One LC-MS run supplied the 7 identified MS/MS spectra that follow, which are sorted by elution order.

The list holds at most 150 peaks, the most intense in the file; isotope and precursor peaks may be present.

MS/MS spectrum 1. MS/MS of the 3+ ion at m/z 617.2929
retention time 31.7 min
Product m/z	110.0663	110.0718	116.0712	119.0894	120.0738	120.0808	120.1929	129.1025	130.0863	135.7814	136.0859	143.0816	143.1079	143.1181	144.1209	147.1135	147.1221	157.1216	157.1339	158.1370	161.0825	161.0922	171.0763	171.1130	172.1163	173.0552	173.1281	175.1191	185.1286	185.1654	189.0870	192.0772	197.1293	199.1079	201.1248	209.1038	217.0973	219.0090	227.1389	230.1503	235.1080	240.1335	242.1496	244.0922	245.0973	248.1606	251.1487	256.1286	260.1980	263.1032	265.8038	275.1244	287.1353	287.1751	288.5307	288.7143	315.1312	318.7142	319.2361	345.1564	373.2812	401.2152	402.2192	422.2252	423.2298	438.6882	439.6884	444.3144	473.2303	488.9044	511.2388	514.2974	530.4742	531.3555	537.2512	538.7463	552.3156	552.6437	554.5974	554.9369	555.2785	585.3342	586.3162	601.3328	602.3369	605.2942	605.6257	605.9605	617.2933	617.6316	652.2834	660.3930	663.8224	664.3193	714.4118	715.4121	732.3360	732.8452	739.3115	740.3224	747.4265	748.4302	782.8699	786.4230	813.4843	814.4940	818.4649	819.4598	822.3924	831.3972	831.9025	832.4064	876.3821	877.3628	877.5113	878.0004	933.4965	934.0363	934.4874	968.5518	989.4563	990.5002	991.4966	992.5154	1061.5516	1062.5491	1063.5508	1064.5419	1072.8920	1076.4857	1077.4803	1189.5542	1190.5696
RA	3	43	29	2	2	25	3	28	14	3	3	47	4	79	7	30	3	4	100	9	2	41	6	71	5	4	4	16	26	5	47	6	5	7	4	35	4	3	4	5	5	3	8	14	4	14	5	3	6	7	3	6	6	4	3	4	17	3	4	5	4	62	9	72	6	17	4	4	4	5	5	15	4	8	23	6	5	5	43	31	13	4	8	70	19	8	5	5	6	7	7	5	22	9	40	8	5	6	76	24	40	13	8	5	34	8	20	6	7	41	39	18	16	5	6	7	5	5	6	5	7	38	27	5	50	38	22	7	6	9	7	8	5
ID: STPTHHLSLHSDDSSTK
Estimated confidence: firm
Fragment ions: 739.3115: y7, 422.2252: y4, 189.0870: b2, 110.0718: imm(H), 554.5974: y15^3, 831.3972: y15^2, 161.0922: a2, 831.9025: y15^2 isotope, 554.9369: y15^3 isotope, 147.1135: y1, 116.0712: y2-NH3^2, 129.1025: y1-H2O, 537.2512: y5, 663.8224: y12^2, 832.4064: y15^2 2nd isotope, 438.6882: y8^2, 130.0863: y1-NH3, 248.1606: y2, 664.3193: y12^2 isotope, 1076.4857: y10, 782.8699: y14^2, 822.3924: y15-H2O^2, 1077.4803: y10 isotope, 652.2834: y6, 989.4563: y9, 617.6316: p^3 isotope, 538.7463: y10^2, 423.2298: y4 isotope, 617.2933: p^3, 171.0763: b2-H2O, 230.1503: y2-H2O

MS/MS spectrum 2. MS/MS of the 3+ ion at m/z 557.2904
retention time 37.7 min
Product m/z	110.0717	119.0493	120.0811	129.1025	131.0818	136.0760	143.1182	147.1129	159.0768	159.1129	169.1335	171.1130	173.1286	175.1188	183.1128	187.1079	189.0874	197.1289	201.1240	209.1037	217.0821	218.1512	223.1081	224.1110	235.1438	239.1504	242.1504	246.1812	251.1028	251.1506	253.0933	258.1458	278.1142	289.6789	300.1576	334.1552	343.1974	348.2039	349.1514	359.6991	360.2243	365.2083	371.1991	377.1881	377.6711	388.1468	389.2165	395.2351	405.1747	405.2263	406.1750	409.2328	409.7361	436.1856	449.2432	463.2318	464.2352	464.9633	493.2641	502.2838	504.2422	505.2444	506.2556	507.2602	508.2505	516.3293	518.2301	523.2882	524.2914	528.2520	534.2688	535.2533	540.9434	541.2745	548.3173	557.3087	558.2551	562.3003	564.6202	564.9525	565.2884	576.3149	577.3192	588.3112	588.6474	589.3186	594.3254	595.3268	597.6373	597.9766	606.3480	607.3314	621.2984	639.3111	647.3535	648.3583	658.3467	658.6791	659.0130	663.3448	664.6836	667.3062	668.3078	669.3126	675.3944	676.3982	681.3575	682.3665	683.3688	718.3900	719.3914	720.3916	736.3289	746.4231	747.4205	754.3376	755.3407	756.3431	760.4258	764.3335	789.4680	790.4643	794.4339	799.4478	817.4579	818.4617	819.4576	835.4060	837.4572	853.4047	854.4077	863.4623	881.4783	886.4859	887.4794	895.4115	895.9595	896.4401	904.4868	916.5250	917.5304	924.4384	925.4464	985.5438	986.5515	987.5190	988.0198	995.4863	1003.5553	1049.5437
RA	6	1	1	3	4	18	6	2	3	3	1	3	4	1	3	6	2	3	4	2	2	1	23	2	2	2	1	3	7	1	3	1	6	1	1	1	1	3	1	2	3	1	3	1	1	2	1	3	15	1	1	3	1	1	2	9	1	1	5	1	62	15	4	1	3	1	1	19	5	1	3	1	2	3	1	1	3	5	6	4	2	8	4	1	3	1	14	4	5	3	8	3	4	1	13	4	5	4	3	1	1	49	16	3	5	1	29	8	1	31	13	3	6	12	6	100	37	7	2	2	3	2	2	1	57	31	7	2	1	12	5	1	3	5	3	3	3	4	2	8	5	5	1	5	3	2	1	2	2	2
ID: VPIHDIAAVSYVRDD
Estimated confidence: firm
Fragment ions: 754.3376: y6, 504.2422: y4, 817.4579: b8, 667.3062: y5, 755.3407: y6 isotope, 818.4617: b8 isotope, 223.1081: internal SY-CO, 136.0760: imm(Y), 668.3078: y5 isotope, 405.1747: y3, 505.2444: y4 isotope, 647.3535: internal PIHDIA, 746.4231: b7, 853.4047: y7, 463.2318: internal PIHD, 576.3149: internal PIHDI, 916.5250: b9, 251.1028: internal SY, 819.4576: b8 2nd isotope, 756.3431: y6 2nd isotope, 747.4205: b7 isotope, 736.3289: y6-H2O, 187.1079: internal VS, 143.1182: internal AV-CO, 110.0717: imm(H), 917.5304: b9 isotope, 924.4384: y8, 985.5438: b10-H2O, 854.4077: y7 isotope, 562.3003: b5, 648.3583: internal PIHDIA isotope, 577.3192: internal PIHDI isotope, 669.3126: y5 2nd isotope, 409.2328: b8^2, 253.0933: internal HD, 159.1129: internal VS-CO, 171.1130: internal AV, 348.2039: internal PIH, 986.5515: b10-H2O isotope, 197.1289: b2, 789.4680: a8, 534.2688: internal YVRD, 449.2432: internal VSYV, 224.1110: internal SY-CO isotope, 790.4643: a8 isotope, 388.1468: y3-NH3, 835.4060: y7-H2O, 995.4863: y9, 1003.5553: b10, 464.2352: internal PIHD isotope, 409.7361: b8^2 isotope, 406.1750: y3 isotope, 258.1458: internal AVS, 799.4478: b8-H2O, 300.1576: internal DIA, 251.1506: internal IH, 334.1552: y5^2, 925.4464: y8 isotope, 169.1335: a2, 377.6711: y6^2, 242.1504: internal AAV, 502.2838: b10^2

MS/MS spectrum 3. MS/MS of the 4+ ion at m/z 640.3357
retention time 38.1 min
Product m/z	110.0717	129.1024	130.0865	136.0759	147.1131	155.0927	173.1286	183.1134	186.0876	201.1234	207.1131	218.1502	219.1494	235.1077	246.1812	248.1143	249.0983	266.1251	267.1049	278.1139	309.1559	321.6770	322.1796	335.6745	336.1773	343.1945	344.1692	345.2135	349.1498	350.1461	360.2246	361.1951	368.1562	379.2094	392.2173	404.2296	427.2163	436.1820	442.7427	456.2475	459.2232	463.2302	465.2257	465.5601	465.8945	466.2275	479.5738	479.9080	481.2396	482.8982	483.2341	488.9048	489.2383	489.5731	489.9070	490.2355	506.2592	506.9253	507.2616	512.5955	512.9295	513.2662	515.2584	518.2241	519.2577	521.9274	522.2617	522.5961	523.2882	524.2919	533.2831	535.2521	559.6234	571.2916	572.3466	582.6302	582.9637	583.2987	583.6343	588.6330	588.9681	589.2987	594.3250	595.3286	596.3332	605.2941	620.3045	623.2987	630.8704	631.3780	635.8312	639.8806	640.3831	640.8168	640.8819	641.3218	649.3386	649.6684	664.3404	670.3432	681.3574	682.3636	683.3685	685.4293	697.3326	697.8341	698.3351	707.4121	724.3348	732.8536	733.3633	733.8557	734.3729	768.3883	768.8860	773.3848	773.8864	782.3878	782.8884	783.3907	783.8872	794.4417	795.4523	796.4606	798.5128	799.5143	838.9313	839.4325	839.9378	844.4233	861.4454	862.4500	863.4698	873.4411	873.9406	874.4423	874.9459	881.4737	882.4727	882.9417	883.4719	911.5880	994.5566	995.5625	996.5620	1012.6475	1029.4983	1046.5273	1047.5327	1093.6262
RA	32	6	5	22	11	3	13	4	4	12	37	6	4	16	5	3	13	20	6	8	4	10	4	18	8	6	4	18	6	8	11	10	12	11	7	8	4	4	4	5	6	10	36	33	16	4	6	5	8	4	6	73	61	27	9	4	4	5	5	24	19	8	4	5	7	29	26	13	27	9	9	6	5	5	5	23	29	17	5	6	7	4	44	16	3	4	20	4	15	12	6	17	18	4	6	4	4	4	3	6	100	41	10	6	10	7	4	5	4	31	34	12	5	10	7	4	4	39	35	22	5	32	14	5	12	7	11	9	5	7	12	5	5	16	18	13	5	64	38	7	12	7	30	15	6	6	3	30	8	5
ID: HQLPGHLTQEHDAVLSLSAYNVK at M+1
Estimated confidence: good
Fragment ions: 681.3574: y6, 488.9048: b13^3, 881.4737: y8, 489.2383: b13^3 isotope, 594.3250: y5, 682.3636: y6 isotope, 782.3878: b14^2, 882.4727: y8 isotope, 207.1131: internal AY-CO, 465.2257: b12^3, 782.8884: b14^2 isotope, 465.5601: b12^3 isotope, 110.0717: imm(H), 794.4417: y7, 732.8536: b13^2, 994.5566: y9, 521.9274: b14^3, 523.2882: y4, 489.5731: b13^3 2nd isotope, 522.2617: b14^3 isotope, 136.0759: imm(Y), 783.3907: b14^2 2nd isotope, 266.1251: b2, 873.9406: b16-H2O^2 isotope, 335.6745: b6^2, 595.3286: y5 isotope, 235.1077: internal AY, 465.8945: b12^3 2nd isotope, 873.4411: b16-H2O^2, 995.5625: y9 isotope, 795.4523: y7 isotope, 173.1286: internal LS-CO, 522.5961: b14^3 2nd isotope, 874.4423: b16-H2O^2 2nd isotope, 249.0983: b2-NH3, 201.1234: internal LS, 883.4719: y8 2nd isotope, 147.1131: y1, 360.2246: y3, 838.9313: b15^2, 379.2094: b3, 697.3326: b12^2, 361.1951: b3-H2O, 683.3685: y6 2nd isotope, 489.9070: b13^3 3rd isotope, 533.2831: b5, 839.4325: b15^2 isotope, 524.2919: y4 isotope, 278.1139: internal YN, 336.1773: b6^2 isotope, 588.9681: b16^3 isotope, 697.8341: b12^2 isotope, 392.2173: b7^2, 588.6330: b16^3, 996.5620: y9 2nd isotope, 670.3432: b6, 343.1945: y3-NH3, 129.1024: y1-H2O, 635.8312: p-NH3^4, 349.1498: internal AYN, 1093.6262: y10, 571.2916: b10^2, 507.2616: y4-NH3 isotope, 839.9378: b15^2 2nd isotope, 874.9459: b16-H2O^2 3rd isotope, 559.6234: b15^3, 783.8872: b14^2 3rd isotope, 130.0865: y1-NH3, 246.1812: y2, 796.4606: y7 2nd isotope, 863.4698: y8-H2O, 724.3348: b13-NH3^2, 183.1134: internal LS-H2O, 698.3351: b12^2 2nd isotope, 466.2275: b12^3 3rd isotope, 506.2592: y4-NH3, 442.7427: b8^2, 589.2987: b16^3 2nd isotope, 436.1820: internal SAYN, 248.1143: b2-H2O, 596.3332: y5 2nd isotope

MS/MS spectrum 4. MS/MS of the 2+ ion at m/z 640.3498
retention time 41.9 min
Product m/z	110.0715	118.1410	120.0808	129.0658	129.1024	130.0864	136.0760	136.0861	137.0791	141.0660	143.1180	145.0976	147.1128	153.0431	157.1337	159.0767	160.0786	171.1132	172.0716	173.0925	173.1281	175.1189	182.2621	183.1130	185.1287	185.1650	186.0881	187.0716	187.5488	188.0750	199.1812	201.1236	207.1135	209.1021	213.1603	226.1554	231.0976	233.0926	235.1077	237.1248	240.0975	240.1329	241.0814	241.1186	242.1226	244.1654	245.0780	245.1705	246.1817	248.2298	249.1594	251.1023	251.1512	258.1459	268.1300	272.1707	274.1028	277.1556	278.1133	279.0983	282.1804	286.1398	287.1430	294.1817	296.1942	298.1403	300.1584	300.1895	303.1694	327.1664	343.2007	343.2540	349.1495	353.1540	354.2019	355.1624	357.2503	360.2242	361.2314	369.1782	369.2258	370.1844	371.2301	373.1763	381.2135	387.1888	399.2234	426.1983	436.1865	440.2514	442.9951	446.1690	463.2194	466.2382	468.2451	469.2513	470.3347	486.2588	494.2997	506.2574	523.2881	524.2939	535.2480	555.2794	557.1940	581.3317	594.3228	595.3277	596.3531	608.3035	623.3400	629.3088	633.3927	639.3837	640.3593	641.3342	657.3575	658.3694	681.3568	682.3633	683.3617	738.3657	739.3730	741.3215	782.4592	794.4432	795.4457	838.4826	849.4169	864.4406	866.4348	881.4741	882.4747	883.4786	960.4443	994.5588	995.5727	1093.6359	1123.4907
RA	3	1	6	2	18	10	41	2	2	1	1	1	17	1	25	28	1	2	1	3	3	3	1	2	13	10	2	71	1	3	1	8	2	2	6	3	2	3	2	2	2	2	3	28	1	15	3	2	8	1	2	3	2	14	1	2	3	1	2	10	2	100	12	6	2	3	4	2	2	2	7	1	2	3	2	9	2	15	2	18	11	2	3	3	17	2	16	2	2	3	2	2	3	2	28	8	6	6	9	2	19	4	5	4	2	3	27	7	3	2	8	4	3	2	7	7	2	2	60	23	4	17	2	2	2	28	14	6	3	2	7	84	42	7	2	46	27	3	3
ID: DAVLSLSAYNVK
Estimated confidence: firm
Fragment ions: 286.1398: b3, 881.4741: y8, 187.0716: b2, 681.3568: y6, 994.5588: y9, 882.4747: y8 isotope, 136.0760: imm(Y), 468.2451: b5-H2O, 794.4432: y7, 159.0767: a2, 594.3228: y5, 682.3633: y6 isotope, 523.2881: y4, 129.1024: y1-H2O, 147.1128: y1, 381.2135: b4-H2O, 399.2234: b4, 360.2242: y3, 795.4457: y7 isotope, 258.1459: a3, 287.1430: b3 isotope, 130.0864: y1-NH3, 185.1650: internal VL-CO, 469.2513: b5-H2O isotope, 246.1817: y2, 201.1236: internal LS, 883.4786: y8 2nd isotope, 343.2007: y3-NH3, 595.3277: y5 isotope, 486.2588: b5, 213.1603: internal VL, 683.3617: y6 2nd isotope, 524.2939: y4 isotope, 371.2301: a4, 581.3317: b6-H2O, 173.1281: internal LS-CO, 1093.6359: y10, 188.0750: b2 isotope, 349.1495: internal AYN, 506.2574: y4-NH3, 300.1895: internal VLS, 278.1133: internal YN, 436.1865: internal SAYN, 207.1135: internal AY-CO, 235.1077: internal AY, 361.2314: y3 isotope, 864.4406: y8-NH3, 282.1804: internal VLS-H2O, 171.1132: internal AV, 137.0791: imm(Y) isotope, 183.1130: internal LS-H2O, 268.1300: b3-H2O, 160.0786: a2 isotope, 143.1180: internal AV-CO

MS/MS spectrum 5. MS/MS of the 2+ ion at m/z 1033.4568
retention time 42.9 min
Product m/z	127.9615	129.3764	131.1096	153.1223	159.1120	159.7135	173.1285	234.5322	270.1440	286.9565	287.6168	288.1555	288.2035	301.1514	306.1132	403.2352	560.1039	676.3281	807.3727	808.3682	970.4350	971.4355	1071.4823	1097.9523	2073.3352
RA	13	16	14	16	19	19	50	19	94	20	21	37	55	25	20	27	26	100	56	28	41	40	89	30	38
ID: SISVNSDYETYMSADDLR
Estimated confidence: good
Fragment ions: 676.3281: y6, 270.1440: b3-H2O, 1071.4823: y9, 807.3727: y7, 288.2035: y2, 173.1285: a2, 970.4350: y8, 971.4355: y8 isotope, 288.1555: b3, 403.2352: y3, 301.1514: internal SVN

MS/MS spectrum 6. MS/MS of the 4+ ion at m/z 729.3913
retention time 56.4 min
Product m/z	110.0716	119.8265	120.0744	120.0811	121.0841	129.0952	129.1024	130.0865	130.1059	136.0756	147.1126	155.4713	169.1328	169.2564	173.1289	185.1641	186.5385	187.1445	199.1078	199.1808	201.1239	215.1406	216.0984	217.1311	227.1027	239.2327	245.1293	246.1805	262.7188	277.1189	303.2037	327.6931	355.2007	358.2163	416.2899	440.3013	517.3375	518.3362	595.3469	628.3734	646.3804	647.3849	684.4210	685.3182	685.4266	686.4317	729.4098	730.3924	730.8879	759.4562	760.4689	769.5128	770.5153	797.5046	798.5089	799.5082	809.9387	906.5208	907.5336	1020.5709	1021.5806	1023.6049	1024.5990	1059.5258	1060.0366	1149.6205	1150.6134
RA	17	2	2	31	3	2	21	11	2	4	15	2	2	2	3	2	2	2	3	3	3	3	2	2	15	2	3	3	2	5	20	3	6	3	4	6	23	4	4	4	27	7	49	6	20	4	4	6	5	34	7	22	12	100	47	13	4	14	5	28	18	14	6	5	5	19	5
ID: LGLRPFIPEKDSQHFENFLETIGVK
Estimated confidence: firm
Fragment ions: 797.5046: b7, 684.4210: b6, 798.5089: b7 isotope, 759.4562: y7, 120.0811: imm(F), 1020.5709: y9, 646.3804: y6, 517.3375: y5, 769.5128: a7, 129.1024: y1-H2O, 303.2037: y3, 685.4266: b6 isotope, 1149.6205: y10, 1021.5806: y9 isotope, 110.0716: imm(H), 227.1027: internal PE, 147.1126: y1, 1023.6049: b9, 906.5208: y8, 799.5082: b7 2nd isotope, 770.5153: a7 isotope, 130.0865: y1-NH3, 647.3849: y6 isotope, 355.2007: internal PEK, 440.3013: b4, 685.3182: internal PEKDSQ, 1059.5258: y18^2, 277.1189: internal FE, 1060.0366: y18^2 isotope, 518.3362: y5 isotope, 416.2899: y4, 628.3734: y6-H2O, 809.9387: b14^2, 686.4317: b6 2nd isotope, 246.1805: y2, 121.0841: imm(F) isotope, 215.1406: internal TI, 199.1078: internal PE-CO, 245.1293: internal PF, 358.2163: internal PFI, 216.0984: internal SQ, 187.1445: internal TI-CO, 130.1059: y1-H2O isotope

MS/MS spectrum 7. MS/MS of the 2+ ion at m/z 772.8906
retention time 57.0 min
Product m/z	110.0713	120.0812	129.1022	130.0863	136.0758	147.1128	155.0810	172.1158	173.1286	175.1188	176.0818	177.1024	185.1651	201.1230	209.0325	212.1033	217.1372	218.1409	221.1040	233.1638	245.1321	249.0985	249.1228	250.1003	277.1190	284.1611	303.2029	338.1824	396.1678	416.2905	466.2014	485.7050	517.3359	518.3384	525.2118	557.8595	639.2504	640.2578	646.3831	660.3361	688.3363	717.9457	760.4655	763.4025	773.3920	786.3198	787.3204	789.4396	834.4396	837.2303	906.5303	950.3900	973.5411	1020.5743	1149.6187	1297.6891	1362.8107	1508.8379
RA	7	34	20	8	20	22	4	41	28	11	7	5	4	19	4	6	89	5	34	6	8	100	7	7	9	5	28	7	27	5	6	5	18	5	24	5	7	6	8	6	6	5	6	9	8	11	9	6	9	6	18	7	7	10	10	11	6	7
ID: [Gln->pyro-Glu]-QHFENFLETIGVK
Estimated confidence: firm
Fragment ions: 249.0985: b2, 221.1040: a2, 120.0812: imm(F), 303.2029: y3, 396.1678: b3, 525.2118: b4, 147.1128: y1, 129.1022: y1-H2O, 906.5303: y8, 517.3359: y5, 786.3198: b6, 1020.5743: y9, 1149.6187: y10, 277.1190: internal FE, 787.3204: b6 isotope, 646.3831: y6, 130.0863: y1-NH3, 110.0713: imm(H), 249.1228: internal FE-CO, 639.2504: b5, 250.1003: b2 isotope, 518.3384: y5 isotope, 416.2905: y4

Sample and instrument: The sample comes from Homo sapiens. Dissociation method: HCD.